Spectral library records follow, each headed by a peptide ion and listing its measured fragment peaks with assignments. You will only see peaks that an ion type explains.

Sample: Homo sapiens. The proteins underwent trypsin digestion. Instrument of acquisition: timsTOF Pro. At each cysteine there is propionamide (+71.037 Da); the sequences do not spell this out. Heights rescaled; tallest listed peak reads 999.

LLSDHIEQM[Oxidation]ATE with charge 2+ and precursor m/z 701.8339
542.2589	999 [b9 2+]
936.4747	695 [b8]
1154.5408	636 [b10]
1083.5116	571 [b9]
808.4221	484 [b7]
619.2930	429 [b11-H2O 2+]
628.3062	396 [b11 2+]
1019.5177	301 [b9-CH4SO]
566.2917	274 [b5]
1255.5928	266 [b11]
468.7379	232 [b8 2+]
679.3783	231 [b6]
577.7827	219 [b10 2+]
249.1056	211 [y2]
651.3796	186 [a6]
533.2502	149 [b9-H2O 2+]
449.1683	107 [y4-H2O]
1176.4962	92 [y10]
568.7648	82 [b10-H2O 2+]
Estimated confidence: 99%

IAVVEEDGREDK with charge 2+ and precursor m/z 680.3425
1359.6783	999 [precursor]
1076.4849	345 [y9]
977.4168	169 [y8]
1175.5548	120 [y10]
1246.5953	98 [y11]
848.3755	92 [y7]
719.3318	66 [y6]
284.1953	51 [b3]
1058.4736	35 [y9-H2O]
604.3082	31 [y5]
383.2646	28 [b4]
476.2455	24 [b9-H2O 2+]
529.2722	22 [y4-H2O]
489.2171	19 [y8 2+]
Estimated confidence: 99%

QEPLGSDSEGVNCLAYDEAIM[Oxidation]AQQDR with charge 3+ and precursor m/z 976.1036
764.3399	999 [y6]
617.2993	940 [y5]
546.2615	708 [y4]
1192.5283	587 [y10]
877.4191	575 [y7]
1099.4995	468 [b11]
468.2515	399 [b4]
1500.6584	271 [b14]
2049.8887	231 [b19]
1426.6254	212 [y12]
479.1822	197 [AYDE internal]
948.4619	197 [y8]
943.4089	193 [b9]
539.2611	165 [y9 2+]
460.2249	155 [IM[Oxidation]AQ internal]
1213.5317	152 [b12]
905.8999	129 [y15-NH3 2+]
955.4412	120 [y16-NH3 2+]
408.1428	111 [YDE internal]
1571.7069	107 [b15]
Estimated confidence: 99%

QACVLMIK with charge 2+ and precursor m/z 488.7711
568.2900	999 [b5-H2O]
699.3307	919 [b6-H2O]
504.3230	814 [y4]
391.2400	446 [y3]
777.4313	318 [y6]
603.3903	310 [y5]
260.1975	294 [y2]
848.4678	293 [y7]
473.2131	182 [b4]
456.1966	175 [b4-NH3]
586.3668	143 [y5-NH3]
374.1472	110 [b3]
569.2750	95 [b5-NH3]
Estimated confidence: 99%